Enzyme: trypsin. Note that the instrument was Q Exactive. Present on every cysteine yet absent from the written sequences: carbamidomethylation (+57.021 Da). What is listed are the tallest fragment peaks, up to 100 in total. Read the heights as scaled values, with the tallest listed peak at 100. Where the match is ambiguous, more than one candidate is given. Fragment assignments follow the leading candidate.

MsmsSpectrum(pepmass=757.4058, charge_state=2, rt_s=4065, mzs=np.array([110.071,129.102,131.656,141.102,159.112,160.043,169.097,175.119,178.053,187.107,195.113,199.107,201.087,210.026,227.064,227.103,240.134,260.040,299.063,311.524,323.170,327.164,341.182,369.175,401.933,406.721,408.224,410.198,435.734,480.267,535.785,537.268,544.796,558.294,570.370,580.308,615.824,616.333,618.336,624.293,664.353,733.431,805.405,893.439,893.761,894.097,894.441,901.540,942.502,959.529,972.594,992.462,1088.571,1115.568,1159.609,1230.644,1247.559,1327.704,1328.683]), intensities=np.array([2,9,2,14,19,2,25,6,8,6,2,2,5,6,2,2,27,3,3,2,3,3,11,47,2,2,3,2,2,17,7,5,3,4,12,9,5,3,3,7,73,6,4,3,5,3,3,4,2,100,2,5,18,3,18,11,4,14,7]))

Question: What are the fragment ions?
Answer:
| m/z | ion |
|---|---|
| 175.119 | y1 +R |
| 570.370 | y5 |
| 733.431 | y6 +Y |
| 959.529 | y8 +PE |
| 480.267 | y8++ |
| 1088.571 | y9 +E |
| 1159.609 | y10 +A |
| 580.308 | y10++ |
| 1230.644 | y11 +A |
| 615.824 | y11++ |
| 1327.704 | y12 +P |
| 664.353 | y12++ |
| 187.107 | b2 +SV |
| 942.502 | y8-NH3 |
| 535.785 | y9-H2O++ |
| 169.097 | b2-H2O |
| 408.224 | b5-H2O |
| 537.268 | b6-H2O |
| 159.112 | a2 |
| 199.107 | internal-EP-CO |
| 201.087 | internal-AE |
| 227.103 | internal-EP |
| 240.134 | internal-PAA |
| 369.175 | internal-PAAE |

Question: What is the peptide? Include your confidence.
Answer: SVPAAEPEYPKGIR
Est. probability: 99%

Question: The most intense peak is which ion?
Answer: Assignment for m/z 959.529: y8, i.e. the last 8 residues (PEYPKGIR), charge 1+.